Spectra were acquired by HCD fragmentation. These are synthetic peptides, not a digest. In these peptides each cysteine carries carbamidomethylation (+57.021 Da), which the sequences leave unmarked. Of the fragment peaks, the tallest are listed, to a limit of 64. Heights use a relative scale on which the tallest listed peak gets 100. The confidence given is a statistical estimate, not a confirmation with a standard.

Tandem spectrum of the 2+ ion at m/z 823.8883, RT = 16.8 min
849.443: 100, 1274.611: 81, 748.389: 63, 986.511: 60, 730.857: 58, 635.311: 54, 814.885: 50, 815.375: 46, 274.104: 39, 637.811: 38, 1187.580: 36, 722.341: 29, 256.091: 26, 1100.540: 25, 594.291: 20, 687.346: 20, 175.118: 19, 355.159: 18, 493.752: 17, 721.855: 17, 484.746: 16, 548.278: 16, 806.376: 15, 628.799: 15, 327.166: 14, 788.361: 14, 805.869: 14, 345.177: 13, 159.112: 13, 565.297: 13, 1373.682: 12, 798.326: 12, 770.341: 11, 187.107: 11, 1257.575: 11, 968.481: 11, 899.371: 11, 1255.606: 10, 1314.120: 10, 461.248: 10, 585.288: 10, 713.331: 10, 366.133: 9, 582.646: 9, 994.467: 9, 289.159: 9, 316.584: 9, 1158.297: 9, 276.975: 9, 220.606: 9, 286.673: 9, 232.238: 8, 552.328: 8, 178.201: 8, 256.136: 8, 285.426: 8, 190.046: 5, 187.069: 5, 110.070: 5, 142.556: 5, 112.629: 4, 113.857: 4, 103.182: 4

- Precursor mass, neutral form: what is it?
  The expression (m/z − 1.00728) × 2 evaluates to 1645.762 Da.

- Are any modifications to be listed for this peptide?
  No modification to report.

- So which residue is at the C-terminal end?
  R, that is, arginine.

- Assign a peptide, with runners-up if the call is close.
  ADSVSSNHTLSSNATR
Match confidence: firm

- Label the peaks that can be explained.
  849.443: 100 [y8], 1274.611: 81 [y12], 748.389: 63 [y7], 986.511: 60 [y9], 730.857: 58 [y14^2], 635.311: 54 [y6], 814.885: 50 [parent-H2O^2], 815.375: 46 [parent-NH3^2], 274.104: 39 [b3], 637.811: 38 [y12^2], 1187.580: 36 [y11], 722.341: 29 [y14-NH3^2], 256.091: 26 [b3-H2O], 1100.540: 25 [y10], 594.291: 20 [y11^2], 687.346: 20 [y13^2], 175.118: 19 [y1], 355.159: 18 [b4-H2O], 493.752: 17 [y9^2], 721.855: 17 [y14-H2O^2], 484.746: 16 [y9-H2O^2], 548.278: 16 [y5], 806.376: 15 [unknown], 628.799: 15 [y12-H2O^2], 327.166: 14 [unknown], 788.361: 14 [y15^2], 805.869: 14 [unknown], 345.177: 13 [unknown], 159.112: 13 [SV-CO internal], 565.297: 13 [unknown], 1373.682: 12 [y13], 798.326: 12 [b8], 770.341: 11 [a8], 187.107: 11 [SV internal], 1257.575: 11 [y12-NH3], 968.481: 11 [y9-H2O], 899.371: 11 [b9], 1255.606: 10 [unknown], 1314.120: 10 [unknown], 461.248: 10 [y4], 585.288: 10 [y11-H2O^2], 713.331: 10 [unknown], 366.133: 9 [unknown], 582.646: 9 [unknown], 994.467: 9 [b10-H2O], 289.159: 9 [unknown], 316.584: 9 [unknown], 1158.297: 9 [unknown], 276.975: 9 [unknown], 220.606: 9 [unknown], 286.673: 9 [unknown], 232.238: 8 [unknown], 552.328: 8 [unknown], 178.201: 8 [unknown], 256.136: 8 [unknown], 285.426: 8 [unknown], 190.046: 5 [unknown], 187.069: 5 [b2], 110.070: 5 [immonium H], 142.556: 5 [unknown], 112.629: 4 [unknown], 113.857: 4 [unknown], 103.182: 4 [unknown]

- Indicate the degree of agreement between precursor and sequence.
  The theoretical m/z is 823.8901, which gives an error of -2.2 ppm.

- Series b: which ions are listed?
  b2, b3, b8 and b9.

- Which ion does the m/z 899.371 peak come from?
  At m/z 899.371: b9, corresponding to the first 9 residues (ADSVSSNHT), charge 1+.

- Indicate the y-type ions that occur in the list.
  y1, y4, y5, y6, y7, y8, y9, y10, y11, y12, y13, y14 and y15.